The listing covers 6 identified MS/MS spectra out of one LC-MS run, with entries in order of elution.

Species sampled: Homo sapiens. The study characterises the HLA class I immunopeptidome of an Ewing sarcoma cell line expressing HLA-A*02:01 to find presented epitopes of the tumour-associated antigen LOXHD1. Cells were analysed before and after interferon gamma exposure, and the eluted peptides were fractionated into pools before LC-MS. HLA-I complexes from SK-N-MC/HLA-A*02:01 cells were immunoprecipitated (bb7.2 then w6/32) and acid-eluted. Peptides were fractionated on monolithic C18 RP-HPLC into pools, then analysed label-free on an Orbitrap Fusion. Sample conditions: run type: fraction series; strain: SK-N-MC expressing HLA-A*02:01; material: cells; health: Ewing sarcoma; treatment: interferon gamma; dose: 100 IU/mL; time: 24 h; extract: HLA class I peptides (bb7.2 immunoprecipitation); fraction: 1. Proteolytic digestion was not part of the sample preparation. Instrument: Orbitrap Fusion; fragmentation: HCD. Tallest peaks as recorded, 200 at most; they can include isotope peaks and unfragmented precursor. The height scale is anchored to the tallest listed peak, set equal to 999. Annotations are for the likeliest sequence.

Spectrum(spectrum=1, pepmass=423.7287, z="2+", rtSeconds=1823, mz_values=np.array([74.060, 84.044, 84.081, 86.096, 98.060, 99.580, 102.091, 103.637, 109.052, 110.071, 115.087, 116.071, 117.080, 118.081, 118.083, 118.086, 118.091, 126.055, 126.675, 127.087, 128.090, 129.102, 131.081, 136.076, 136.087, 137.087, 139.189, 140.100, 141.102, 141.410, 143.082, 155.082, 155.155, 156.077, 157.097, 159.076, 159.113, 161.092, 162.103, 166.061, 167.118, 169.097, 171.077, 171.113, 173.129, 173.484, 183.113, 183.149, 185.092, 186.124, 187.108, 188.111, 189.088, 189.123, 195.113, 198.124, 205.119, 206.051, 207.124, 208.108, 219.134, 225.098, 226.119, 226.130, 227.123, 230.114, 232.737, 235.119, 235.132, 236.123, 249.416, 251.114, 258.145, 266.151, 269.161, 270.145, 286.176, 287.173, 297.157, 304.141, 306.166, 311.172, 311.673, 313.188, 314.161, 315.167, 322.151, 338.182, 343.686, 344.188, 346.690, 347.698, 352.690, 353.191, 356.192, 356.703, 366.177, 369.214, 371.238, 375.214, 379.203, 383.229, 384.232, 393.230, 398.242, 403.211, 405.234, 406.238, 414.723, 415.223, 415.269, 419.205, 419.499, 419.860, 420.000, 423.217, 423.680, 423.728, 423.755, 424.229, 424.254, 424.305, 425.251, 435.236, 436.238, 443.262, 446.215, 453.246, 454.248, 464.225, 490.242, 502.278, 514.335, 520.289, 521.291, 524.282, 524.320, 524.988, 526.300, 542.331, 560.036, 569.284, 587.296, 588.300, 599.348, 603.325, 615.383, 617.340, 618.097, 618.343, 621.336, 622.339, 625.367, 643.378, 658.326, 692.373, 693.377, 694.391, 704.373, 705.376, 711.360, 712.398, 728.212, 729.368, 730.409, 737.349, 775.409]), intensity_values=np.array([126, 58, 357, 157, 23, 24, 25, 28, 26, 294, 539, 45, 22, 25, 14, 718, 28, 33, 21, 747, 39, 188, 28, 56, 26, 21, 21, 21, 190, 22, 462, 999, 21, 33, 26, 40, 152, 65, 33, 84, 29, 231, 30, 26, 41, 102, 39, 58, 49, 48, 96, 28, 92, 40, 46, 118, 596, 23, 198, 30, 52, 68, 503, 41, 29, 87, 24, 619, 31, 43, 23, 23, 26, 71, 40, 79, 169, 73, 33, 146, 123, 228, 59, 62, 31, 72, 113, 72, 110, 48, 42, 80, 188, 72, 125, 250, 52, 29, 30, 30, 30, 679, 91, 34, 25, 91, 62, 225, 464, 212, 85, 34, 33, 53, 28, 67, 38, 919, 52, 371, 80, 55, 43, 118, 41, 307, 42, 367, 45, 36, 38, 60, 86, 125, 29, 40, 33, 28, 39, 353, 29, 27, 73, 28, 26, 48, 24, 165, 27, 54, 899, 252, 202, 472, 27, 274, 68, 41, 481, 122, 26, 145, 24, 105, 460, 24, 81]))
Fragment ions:
imm(H)	110.071
a2	115.087
y1	118.086
b2	143.082
y2-H2O	171.113
y2	189.123
b3	230.114
internal PPA	266.151
y3	286.176
internal SPH-H2O	304.141
internal SPH	322.151
y7-H2O^2	343.686
y7-H2O^2 13C	344.188
y7^2	352.690
y7^2 13C	353.191
y8-H2O^2	379.203
y4	383.229
y4 13C	384.232
internal HPPA	403.211
precursor-H2O^2	414.723
precursor-H2O^2 13C	415.223
internal SPHP	419.205
precursor^2	423.728
precursor^2 13C	424.229
b5-H2O	446.215
b5	464.225
y5	520.289
y5 13C	521.291
y6	617.340
y6 13C	618.343
b7	658.326
y7	704.373
y7 13C	705.376
b8-H2O	711.360
b8	729.368
y8	775.409
Sequence: AASPHPPAV
Certainty: 99%
Calculated mass: 845.4396 Da
Observed mass: 845.443 Da

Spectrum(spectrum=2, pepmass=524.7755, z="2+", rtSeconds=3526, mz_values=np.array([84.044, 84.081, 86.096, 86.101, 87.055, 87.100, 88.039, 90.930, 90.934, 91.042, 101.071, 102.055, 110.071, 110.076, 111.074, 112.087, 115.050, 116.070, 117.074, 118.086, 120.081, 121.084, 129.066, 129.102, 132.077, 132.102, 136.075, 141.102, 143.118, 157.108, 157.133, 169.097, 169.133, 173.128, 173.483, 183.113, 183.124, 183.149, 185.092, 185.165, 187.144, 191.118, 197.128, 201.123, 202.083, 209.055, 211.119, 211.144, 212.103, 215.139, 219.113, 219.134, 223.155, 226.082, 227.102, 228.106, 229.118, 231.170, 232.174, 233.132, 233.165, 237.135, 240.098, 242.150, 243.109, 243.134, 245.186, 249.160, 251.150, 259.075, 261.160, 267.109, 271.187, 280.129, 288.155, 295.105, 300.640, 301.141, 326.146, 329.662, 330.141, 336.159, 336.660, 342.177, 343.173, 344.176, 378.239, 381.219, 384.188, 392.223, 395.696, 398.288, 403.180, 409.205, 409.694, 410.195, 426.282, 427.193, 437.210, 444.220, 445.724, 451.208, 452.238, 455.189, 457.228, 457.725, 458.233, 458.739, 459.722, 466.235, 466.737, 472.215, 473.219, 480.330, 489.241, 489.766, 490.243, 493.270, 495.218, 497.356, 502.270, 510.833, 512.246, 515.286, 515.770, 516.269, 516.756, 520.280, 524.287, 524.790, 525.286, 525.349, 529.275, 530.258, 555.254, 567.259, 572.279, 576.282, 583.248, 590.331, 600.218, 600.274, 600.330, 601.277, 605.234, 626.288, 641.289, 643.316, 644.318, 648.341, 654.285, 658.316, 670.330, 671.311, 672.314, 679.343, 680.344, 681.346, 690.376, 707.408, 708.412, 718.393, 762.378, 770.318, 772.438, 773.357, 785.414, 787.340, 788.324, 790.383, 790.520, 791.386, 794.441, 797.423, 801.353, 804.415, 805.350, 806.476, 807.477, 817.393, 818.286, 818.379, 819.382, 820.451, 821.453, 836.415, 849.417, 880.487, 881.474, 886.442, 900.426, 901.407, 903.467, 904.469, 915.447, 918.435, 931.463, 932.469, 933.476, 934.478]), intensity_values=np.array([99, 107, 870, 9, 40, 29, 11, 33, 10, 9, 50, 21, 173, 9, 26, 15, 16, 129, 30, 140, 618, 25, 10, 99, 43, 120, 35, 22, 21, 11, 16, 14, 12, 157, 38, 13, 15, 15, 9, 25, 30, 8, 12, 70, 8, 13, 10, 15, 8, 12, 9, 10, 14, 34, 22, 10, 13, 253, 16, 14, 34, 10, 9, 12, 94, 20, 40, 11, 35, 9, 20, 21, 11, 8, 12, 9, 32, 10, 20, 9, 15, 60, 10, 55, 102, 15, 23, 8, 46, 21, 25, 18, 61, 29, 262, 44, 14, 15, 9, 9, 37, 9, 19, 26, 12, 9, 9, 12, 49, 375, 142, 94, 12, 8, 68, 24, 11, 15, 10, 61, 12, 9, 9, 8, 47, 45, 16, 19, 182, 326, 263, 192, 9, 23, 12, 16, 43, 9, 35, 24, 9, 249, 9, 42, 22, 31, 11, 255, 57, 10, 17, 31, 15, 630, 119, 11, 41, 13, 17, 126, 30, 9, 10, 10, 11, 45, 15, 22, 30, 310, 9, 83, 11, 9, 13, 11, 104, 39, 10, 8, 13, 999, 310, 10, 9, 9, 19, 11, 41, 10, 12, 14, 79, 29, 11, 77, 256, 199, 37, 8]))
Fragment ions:
imm(E-H2O)	84.044
imm(L/I)	86.096
imm(L/I) 13C	87.100
imm(D)	88.039
imm(Q)	101.071
imm(E)	102.055
imm(R-NH3)	112.087
y1	118.086
imm(F)	120.081
imm(F) 13C	121.084
internal AF-CO	191.118
b2-NH3	211.119
internal AF	219.113
y2	231.170
y2 13C	232.174
internal FL-CO	233.165
internal FL	261.160
b5^2	300.640
b5^2 13C	301.141
b3-NH3	326.146
b6^2	336.159
b6^2 13C	336.660
b3	343.173
b3 13C	344.176
y3	378.239
b7^2	409.694
b7^2 13C	410.195
a4	444.220
b4-NH3	455.189
b8-H2O^2	457.228
b8^2	466.235
b8^2 13C	466.737
b4	472.215
b4 13C	473.219
precursor-H2O^2	515.770
precursor-H2O^2 13C	516.269
a5	572.279
b5-NH3	583.248
b5	600.274
b5 13C	601.277
a6	643.316
a6 13C	644.318
b6-NH3	654.285
b6	671.311
b6 13C	672.314
a7	790.383
a7 13C	791.386
b7-NH3	801.353
b7	818.379
b7 13C	819.382
a8	903.467
a8 13C	904.469
b8	931.463
b8 13C	932.469
b8 13C2	933.476
b8 13C3	934.478
Sequence: RADEQAFLV
Certainty: 99%
Calculated mass: 1047.5349 Da
Observed mass: 1047.536 Da
Probably co-isolated: SLSNQQM[Oxidation]IL (2+, m/z 525.27): y1 132.102, b2 201.123, y2 245.186, b3 288.155, y3 392.223, y4 520.280, b5 530.258, y5 648.341, b6 658.316, y6 762.378, b7 805.350, y7 849.417, b8 918.435

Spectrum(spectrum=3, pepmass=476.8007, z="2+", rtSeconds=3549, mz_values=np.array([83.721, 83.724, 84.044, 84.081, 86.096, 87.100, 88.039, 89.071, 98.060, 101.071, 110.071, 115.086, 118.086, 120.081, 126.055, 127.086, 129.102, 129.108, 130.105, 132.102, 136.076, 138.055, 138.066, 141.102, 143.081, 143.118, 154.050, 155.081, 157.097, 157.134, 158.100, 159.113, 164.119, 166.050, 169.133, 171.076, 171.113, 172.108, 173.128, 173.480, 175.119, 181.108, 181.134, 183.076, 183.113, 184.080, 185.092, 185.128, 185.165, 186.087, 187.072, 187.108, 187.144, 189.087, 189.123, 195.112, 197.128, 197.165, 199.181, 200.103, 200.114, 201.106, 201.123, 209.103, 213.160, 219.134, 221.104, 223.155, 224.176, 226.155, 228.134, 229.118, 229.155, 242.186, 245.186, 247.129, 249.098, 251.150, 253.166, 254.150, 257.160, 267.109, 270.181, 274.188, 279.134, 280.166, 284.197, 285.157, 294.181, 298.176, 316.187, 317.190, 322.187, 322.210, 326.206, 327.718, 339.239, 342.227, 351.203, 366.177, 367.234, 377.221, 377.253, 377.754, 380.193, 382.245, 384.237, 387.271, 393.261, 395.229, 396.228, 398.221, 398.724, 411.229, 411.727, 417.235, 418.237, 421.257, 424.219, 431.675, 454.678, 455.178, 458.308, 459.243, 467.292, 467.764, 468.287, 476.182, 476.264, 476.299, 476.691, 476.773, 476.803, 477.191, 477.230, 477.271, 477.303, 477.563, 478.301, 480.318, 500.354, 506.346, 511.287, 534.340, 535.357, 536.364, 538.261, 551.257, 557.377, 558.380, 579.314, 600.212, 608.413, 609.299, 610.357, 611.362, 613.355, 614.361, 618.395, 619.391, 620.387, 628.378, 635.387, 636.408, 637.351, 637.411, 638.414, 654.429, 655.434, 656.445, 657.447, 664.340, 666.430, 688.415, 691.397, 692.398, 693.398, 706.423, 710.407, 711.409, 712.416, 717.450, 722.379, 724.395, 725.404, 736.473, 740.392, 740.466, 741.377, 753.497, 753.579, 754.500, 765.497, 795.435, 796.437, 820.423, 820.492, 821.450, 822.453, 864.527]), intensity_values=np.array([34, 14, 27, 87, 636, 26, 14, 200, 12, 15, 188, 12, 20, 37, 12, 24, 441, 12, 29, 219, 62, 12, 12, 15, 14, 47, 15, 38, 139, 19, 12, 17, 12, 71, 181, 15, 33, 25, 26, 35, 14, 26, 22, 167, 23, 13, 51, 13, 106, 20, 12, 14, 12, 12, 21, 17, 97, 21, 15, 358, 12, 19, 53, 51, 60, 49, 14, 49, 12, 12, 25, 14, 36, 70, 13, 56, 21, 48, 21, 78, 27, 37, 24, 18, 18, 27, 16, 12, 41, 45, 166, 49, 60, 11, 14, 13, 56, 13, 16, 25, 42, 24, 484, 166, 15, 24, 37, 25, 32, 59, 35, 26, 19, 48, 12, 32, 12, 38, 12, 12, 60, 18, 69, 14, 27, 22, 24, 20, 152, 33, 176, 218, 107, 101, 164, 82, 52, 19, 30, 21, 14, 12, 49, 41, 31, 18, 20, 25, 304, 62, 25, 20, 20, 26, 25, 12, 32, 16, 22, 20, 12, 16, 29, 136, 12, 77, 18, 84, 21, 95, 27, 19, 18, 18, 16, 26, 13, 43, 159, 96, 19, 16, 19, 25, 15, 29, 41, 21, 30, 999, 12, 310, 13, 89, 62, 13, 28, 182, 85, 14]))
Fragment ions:
imm(Q-NH3)	84.044
imm(L/I)	86.096
imm(L/I) 13C	87.100
imm(Q)	101.071
y1	118.086
a2	172.108
b2-NH3	183.076
b2-NH3 13C	184.080
b2	200.103
b2 13C	201.106
internal PVG	254.150
y2-NH3	257.160
internal VGL	270.181
y2	274.188
internal GLI	284.197
internal PVGL	367.234
y7^2	377.253
y7^2 13C	377.754
y3	387.271
b4	396.228
precursor-NH3^2	468.287
precursor^2	476.803
internal PVGLI	480.318
y4	500.354
y5	557.377
y5 13C	558.380
y6	656.445
y6 13C	657.447
y7-NH3	736.473
y7	753.497
y7 13C	754.500
y8-NH3	864.527
Sequence: AQPVGLIRV
Certainty: 90%
Alternatives: AQPVVVIRA, probability 5%
The evidence is split between these peptides.
Calculated mass: 951.5866 Da
Observed mass: 951.587 Da
Probably co-isolated: GVANVEHIL (2+, m/z 476.27): y1 132.102, b2 157.097, b3 228.134, y2 245.186, y3 382.245, y4 511.287, y5 610.357, y6 724.395, y7 795.435

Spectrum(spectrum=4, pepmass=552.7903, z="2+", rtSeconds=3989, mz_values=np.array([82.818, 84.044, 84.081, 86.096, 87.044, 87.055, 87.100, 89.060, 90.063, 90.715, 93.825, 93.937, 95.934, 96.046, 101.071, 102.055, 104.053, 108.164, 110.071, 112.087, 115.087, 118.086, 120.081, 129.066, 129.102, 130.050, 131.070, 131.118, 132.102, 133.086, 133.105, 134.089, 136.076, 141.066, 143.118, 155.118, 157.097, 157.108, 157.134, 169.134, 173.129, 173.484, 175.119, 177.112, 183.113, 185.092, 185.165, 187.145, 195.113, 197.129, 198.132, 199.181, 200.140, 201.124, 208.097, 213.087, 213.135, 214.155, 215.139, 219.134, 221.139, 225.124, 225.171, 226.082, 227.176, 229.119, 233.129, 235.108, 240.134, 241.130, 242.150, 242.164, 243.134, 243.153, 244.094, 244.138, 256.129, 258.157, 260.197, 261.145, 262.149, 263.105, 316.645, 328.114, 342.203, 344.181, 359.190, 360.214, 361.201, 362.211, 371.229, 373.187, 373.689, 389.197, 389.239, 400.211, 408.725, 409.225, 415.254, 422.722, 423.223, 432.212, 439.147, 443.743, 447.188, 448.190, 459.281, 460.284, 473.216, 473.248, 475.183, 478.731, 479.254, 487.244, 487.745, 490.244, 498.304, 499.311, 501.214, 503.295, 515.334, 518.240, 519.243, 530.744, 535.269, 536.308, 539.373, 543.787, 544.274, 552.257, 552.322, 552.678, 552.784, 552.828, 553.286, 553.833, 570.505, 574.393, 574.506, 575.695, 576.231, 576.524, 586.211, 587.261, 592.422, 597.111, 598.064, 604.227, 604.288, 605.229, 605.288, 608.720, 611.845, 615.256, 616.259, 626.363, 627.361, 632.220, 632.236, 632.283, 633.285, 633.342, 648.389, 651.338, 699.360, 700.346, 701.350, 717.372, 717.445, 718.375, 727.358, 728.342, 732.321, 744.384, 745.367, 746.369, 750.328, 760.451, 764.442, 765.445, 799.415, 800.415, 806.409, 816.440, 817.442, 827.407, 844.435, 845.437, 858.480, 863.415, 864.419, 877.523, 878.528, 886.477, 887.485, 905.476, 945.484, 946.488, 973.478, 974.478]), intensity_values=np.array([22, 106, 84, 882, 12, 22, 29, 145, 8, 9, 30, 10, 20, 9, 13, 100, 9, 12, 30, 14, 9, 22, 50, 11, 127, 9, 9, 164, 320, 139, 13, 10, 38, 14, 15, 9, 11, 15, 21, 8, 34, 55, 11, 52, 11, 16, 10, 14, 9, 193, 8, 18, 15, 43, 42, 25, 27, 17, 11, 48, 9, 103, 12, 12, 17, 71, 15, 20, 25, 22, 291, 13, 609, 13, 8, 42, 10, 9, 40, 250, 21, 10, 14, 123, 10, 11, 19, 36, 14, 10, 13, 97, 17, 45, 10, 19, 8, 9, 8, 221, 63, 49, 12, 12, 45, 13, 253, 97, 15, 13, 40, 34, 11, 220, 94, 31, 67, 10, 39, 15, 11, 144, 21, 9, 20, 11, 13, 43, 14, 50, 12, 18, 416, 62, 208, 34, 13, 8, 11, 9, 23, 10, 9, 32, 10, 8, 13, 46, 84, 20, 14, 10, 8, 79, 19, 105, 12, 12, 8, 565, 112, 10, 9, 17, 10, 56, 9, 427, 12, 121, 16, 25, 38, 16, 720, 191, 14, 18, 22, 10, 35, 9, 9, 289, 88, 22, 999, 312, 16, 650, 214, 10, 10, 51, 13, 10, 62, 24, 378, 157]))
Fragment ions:
imm(E-H2O)	84.044
imm(L/I)	86.096
imm(N)	87.055
imm(L/I) 13C	87.100
imm(E)	102.055
imm(M)	104.053
imm(R-NH3)	112.087
y1	132.102
y1 13C	133.105
internal VE-CO	201.124
internal EN-H2O	226.082
internal VE	229.119
b2-NH3	241.130
y2-H2O	243.134
internal EN	244.094
y2-H2O 13C	244.138
b2	258.157
y2	261.145
y2 13C	262.149
b5^2	316.645
y3-H2O	342.203
y3	360.214
a3	361.201
b6^2	373.187
b6^2 13C	373.689
b3	389.197
b7^2	422.722
b7^2 13C	423.223
b8-NH3^2	478.731
b8^2	487.244
b8^2 13C	487.745
a4	490.244
b4-NH3	501.214
b4	518.240
b4 13C	519.243
precursor-H2O^2	543.787
precursor-NH3^2	544.274
a5	604.288
a5 13C	605.288
b5-NH3	615.256
b5-NH3 13C	616.259
b5	632.283
b5 13C	633.285
y6-NH3	699.360
a6	717.372
a6 13C	718.375
b6-H2O	727.358
b6-NH3	728.342
b6	745.367
b6 13C	746.369
a7	816.440
a7 13C	817.442
b7-NH3	827.407
b7	844.435
b7 13C	845.437
a8	945.484
a8 13C	946.488
b8	973.478
b8 13C	974.478
Sequence: RTMENLVEL
Certainty: 99%
Calculated mass: 1103.5645 Da
Observed mass: 1103.566 Da

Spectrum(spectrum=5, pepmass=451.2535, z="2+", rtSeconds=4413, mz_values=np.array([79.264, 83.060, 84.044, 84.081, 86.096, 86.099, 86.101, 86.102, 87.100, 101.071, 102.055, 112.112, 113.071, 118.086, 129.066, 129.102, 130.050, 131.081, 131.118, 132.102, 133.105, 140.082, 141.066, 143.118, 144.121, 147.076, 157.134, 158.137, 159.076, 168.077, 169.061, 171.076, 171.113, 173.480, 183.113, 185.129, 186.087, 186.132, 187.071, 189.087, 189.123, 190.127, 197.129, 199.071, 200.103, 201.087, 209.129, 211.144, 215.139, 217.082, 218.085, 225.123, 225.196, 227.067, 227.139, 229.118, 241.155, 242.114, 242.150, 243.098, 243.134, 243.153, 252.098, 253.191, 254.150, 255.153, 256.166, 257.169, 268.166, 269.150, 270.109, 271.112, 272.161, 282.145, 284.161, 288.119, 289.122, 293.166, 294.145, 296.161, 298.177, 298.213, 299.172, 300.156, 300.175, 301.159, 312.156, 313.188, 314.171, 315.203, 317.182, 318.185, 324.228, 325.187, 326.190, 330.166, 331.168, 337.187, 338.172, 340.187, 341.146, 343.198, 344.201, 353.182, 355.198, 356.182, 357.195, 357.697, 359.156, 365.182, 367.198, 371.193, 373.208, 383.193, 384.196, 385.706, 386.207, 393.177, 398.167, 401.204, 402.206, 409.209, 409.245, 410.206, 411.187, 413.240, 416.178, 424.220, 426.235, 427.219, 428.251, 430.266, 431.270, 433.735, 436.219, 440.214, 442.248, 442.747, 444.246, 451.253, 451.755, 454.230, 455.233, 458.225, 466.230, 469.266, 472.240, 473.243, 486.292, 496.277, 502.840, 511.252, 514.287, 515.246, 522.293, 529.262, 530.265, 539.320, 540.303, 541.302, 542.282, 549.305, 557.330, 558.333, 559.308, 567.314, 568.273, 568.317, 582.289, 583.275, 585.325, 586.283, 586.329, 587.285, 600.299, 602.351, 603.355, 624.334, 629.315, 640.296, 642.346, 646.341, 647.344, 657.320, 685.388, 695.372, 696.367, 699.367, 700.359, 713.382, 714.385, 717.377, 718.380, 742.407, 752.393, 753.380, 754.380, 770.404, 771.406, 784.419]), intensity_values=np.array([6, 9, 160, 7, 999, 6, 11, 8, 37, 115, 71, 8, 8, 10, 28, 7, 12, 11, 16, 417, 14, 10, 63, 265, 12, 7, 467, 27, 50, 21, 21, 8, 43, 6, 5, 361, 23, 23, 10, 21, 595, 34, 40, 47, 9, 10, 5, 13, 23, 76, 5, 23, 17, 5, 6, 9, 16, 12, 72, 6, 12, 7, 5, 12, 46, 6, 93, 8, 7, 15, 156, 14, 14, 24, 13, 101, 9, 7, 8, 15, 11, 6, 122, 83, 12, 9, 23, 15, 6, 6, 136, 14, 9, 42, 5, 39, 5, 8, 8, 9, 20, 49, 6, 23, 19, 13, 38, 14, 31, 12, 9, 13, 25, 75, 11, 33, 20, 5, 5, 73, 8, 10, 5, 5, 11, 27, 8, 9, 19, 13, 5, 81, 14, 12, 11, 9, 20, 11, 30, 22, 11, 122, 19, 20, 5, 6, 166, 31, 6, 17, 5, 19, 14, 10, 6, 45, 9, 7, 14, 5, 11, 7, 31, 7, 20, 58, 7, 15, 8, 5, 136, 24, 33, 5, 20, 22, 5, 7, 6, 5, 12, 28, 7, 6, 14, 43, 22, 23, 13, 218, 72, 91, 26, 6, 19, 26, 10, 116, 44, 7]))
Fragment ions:
imm(E-H2O)	84.044
imm(L/I)	86.096
imm(Q)	101.071
imm(E)	102.055
internal AS-CO	131.081
y1	132.102
y1 13C	133.105
internal AS-H2O	141.066
a2	157.134
a2 13C	158.137
internal AS	159.076
y2-H2O	171.113
b2	185.129
internal QG	186.087
b2 13C	186.132
internal SE-CO	189.087
y2	189.123
y2 13C	190.127
internal SE-H2O	199.071
internal EI-CO	215.139
internal SE	217.082
internal SE 13C	218.085
internal EI-H2O	225.123
internal IQ	242.150
internal EI	243.134
internal IQ 13C	243.153
internal LAS-H2O	254.150
internal LAS-H2O 13C	255.153
b3	256.166
b3 13C	257.169
internal ASE-H2O	270.109
internal ASE-H2O 13C	271.112
internal LAS	272.161
internal ASE	288.119
internal ASE 13C	289.122
y3-H2O	299.172
y3-NH3	300.156
y3-H2O 13C	300.175
y3-NH3 13C	301.159
internal SEI-H2O	312.156
a4	315.203
y3	317.182
y3 13C	318.185
b4-H2O	325.187
b4-H2O 13C	326.190
internal SEI	330.166
internal SEI 13C	331.168
b4	343.198
b4 13C	344.201
internal EIQ-H2O	353.182
internal EIQ	371.193
internal LASE	401.204
internal LASE 13C	402.206
y4-NH3	413.240
y4	430.266
y4 13C	431.270
precursor-H2O^2	442.248
precursor-H2O^2 13C	442.747
a5	444.246
precursor^2	451.253
precursor^2 13C	451.755
b5-H2O	454.230
b5-H2O 13C	455.233
internal SEIQ	458.225
b5	472.240
b5 13C	473.243
y5-NH3	542.282
a6	557.330
a6 13C	558.333
y5	559.308
b6-H2O	567.314
b6-H2O 13C	568.317
b6	585.325
b6 13C	586.329
y6-NH3	629.315
y6	646.341
y6 13C	647.344
a7	685.388
b7-H2O	695.372
y7-H2O	699.367
b7	713.382
b7 13C	714.385
y7	717.377
y7 13C	718.380
a8	742.407
b8-H2O	752.393
b8-NH3	753.380
b8-NH3 13C	754.380
b8	770.404
b8 13C	771.406
Sequence: ALASEIQGL
Certainty: 98%
Calculated mass: 900.4916 Da
Observed mass: 900.492 Da

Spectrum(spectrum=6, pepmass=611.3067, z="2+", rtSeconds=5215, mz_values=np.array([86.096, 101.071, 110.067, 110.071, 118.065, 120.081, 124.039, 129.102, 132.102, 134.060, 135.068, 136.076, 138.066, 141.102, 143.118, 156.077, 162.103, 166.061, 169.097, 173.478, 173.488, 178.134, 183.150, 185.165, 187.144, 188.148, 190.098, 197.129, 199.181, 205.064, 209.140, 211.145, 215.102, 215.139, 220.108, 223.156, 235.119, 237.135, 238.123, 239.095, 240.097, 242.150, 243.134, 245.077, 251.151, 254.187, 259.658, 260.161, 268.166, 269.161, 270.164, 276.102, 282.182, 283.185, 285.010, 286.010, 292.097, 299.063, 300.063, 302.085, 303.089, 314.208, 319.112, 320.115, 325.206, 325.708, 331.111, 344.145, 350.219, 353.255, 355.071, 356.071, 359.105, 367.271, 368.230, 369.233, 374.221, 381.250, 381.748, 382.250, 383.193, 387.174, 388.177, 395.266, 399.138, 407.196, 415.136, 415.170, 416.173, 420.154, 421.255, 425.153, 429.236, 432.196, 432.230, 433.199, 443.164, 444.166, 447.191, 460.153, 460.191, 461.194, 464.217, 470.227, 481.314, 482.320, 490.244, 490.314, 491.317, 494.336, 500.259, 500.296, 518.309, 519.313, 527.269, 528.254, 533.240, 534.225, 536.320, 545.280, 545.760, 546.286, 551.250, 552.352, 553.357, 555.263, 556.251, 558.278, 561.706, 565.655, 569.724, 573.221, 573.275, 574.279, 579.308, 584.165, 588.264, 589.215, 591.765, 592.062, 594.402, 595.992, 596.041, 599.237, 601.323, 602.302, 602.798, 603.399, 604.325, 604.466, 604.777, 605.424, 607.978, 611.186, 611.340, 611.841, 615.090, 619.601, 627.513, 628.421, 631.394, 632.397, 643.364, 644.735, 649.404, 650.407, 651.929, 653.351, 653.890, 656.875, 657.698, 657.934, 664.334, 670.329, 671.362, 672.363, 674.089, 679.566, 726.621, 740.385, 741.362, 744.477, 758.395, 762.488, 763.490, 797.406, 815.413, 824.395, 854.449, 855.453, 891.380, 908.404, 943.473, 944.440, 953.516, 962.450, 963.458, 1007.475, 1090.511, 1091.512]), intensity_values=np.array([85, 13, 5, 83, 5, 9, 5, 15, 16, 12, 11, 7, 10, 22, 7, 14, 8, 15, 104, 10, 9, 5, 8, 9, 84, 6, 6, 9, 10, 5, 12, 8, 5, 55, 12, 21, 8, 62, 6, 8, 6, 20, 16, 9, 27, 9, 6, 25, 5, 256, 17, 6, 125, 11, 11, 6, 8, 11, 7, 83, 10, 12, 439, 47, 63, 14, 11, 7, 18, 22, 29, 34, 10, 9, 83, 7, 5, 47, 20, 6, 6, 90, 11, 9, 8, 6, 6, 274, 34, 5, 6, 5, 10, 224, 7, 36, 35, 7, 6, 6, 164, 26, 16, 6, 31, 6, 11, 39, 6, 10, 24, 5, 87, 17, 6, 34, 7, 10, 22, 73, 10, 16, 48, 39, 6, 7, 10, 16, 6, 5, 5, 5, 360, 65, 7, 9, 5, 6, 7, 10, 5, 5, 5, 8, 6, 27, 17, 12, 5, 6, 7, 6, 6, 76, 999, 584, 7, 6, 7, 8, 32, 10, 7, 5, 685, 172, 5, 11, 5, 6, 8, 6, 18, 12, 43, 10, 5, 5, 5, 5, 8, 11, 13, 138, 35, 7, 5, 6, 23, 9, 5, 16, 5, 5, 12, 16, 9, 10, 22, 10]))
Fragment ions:
imm(L/I)	86.096
imm(Q)	101.071
y1	132.102
a2	187.144
a2 13C	188.148
b2-H2O	197.129
b2	215.139
y2-H2O	242.150
y2-NH3	243.134
y2	260.161
b3	314.208
y3	407.196
b4	429.236
y4-NH3	447.191
y4	464.217
y5-H2O	533.240
y5-NH3	534.225
y5	551.250
b5	558.278
precursor-CH4SO^2	579.308
precursor-H2O^2	602.302
a6	643.364
b6-H2O	653.351
y6	664.334
b6	671.362
b6 13C	672.363
b7-H2O	740.385
b7	758.395
b8-H2O	797.406
b8	815.413
y8-NH3	891.380
y8	908.404
y9-CH4SO	943.473
b9-H2O	944.440
b9	962.450
b9 13C	963.458
y9	1007.475
b10	1090.511
b10 13C	1091.512
Sequence: TLVDELSGM[Oxidation]QL
Certainty: 90%
Calculated mass: 1220.5959 Da
Observed mass: 1220.599 Da